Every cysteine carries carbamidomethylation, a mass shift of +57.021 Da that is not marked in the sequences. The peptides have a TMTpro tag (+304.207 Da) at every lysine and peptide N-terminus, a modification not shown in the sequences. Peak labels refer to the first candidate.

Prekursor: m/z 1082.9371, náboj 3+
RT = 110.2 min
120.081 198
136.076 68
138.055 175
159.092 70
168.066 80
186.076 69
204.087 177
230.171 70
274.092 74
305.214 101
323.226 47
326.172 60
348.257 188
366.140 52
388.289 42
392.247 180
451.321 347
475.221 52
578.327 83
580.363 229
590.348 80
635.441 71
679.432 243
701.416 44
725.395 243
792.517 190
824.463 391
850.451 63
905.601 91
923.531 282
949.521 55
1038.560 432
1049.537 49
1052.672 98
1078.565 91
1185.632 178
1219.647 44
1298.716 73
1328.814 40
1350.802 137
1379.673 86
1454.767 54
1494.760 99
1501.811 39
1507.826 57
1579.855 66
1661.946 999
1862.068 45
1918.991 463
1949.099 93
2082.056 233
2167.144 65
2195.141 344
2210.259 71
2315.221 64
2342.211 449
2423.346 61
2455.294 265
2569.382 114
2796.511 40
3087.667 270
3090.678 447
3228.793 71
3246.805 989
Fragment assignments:
y1+ +K: 451.321
y2+ +E: 580.363
y3+ +V: 679.432
y4+ +I: 792.517
y5+ +L: 905.601
y6+ +F: 1052.672
y8+ +YI: 1328.814
y11+ +PVD[Cation:Na]: 1661.946
y13+ +SI: 1862.068
y14+ +S: 1949.099
y18+: 2423.346
b1+ +S: 392.247
b2+ +W: 578.327
b3+ +F: 725.395
b4+ +V: 824.463
b5+ +V: 923.531
b6+ +D: 1038.560
b7+ +F: 1185.632
b8+ +I: 1298.716
b14+: 1918.991
b15+ +Y: 2082.056
b16+ +I: 2195.141
b17+ +F: 2342.211
b18+ +L: 2455.294
b21+ +IVE: 2796.511
b10-H2O+: 1454.767
a16+: 2167.144
precursor+: 3246.805
Imm-F: 120.081
Imm-Y: 136.076
Imm-W: 159.092
tag ion: 305.214
Matches:
  SWFVVDFISSIPVDYIFLIVEK and a sodium ion in place of a proton (+21.982 Da), position not fixed by the fragments [0.90]
From protein: Potassium/sodium hyperpolarization-activated cyclic nucleotide-gated channel 1 (Hcn1, Q9JKB0); Position in protein: 209-230; Observed mass: 3245.789 Da

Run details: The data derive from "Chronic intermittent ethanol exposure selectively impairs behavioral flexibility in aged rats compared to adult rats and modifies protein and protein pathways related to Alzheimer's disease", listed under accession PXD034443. This sample is of Rattus norvegicus origin. The digestion used trypsin. Tandem mass spectra were obtained on Q Exactive HF.